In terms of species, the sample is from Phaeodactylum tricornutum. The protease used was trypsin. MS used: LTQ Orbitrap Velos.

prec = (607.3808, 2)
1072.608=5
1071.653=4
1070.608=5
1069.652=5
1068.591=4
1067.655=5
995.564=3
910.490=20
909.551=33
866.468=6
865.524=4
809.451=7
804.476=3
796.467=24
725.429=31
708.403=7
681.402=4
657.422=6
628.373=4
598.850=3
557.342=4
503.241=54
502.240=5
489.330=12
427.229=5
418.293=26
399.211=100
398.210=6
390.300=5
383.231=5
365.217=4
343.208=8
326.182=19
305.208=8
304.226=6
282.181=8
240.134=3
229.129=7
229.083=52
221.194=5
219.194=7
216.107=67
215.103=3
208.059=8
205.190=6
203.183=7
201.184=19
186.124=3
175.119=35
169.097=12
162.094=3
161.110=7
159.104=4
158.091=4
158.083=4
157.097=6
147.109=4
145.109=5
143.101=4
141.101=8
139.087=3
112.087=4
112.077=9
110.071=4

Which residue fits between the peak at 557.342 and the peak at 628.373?
Here the gap is 71.031, a match for alanine (A) with its residue mass of 71.037.

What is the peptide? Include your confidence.
(+304.21)-LAPALTPAR (firm, 99%)

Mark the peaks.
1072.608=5 [unassigned]
1071.653=4 [unassigned]
1070.608=5 [unassigned]
1069.652=5 [unassigned]
1068.591=4 [unassigned]
1067.655=5 [unassigned]
995.564=3 [unassigned]
910.490=20 [unassigned]
909.551=33 [unassigned]
866.468=6 [unassigned]
865.524=4 [unassigned]
809.451=7 [unassigned]
804.476=3 [unassigned]
796.467=24 [y8]
725.429=31 [y7]
708.403=7 [y7-NH3]
681.402=4 [unassigned]
657.422=6 [b4]
628.373=4 [y6]
598.850=3 [unassigned]
557.342=4 [y5]
503.241=54 [unassigned]
502.240=5 [unassigned]
489.330=12 [b2]
427.229=5 [y4-NH3]
418.293=26 [b1]
399.211=100 [unassigned]
398.210=6 [unassigned]
390.300=5 [a1]
383.231=5 [int. PALT]
365.217=4 [unassigned]
343.208=8 [y3]
326.182=19 [y3-NH3]
305.208=8 [unassigned]
304.226=6 [unassigned]
282.181=8 [int. PAL]
240.134=3 [int. APA]
229.129=7 [y2-NH3]
229.083=52 [unassigned]
221.194=5 [unassigned]
219.194=7 [unassigned]
216.107=67 [unassigned]
215.103=3 [unassigned]
208.059=8 [unassigned]
205.190=6 [unassigned]
203.183=7 [unassigned]
201.184=19 [unassigned]
186.124=3 [unassigned]
175.119=35 [y1]
169.097=12 [unassigned]
162.094=3 [unassigned]
161.110=7 [unassigned]
159.104=4 [unassigned]
158.091=4 [y1-NH3]
158.083=4 [unassigned]
157.097=6 [unassigned]
147.109=4 [unassigned]
145.109=5 [unassigned]
143.101=4 [unassigned]
141.101=8 [unassigned]
139.087=3 [unassigned]
112.087=4 [R-NH3 immonium]
112.077=9 [unassigned]
110.071=4 [unassigned]

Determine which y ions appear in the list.
y1, y3, y5, y6, y7 and y8.

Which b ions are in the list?
b1, b2 and b4.

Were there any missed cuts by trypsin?
No missed cleavages.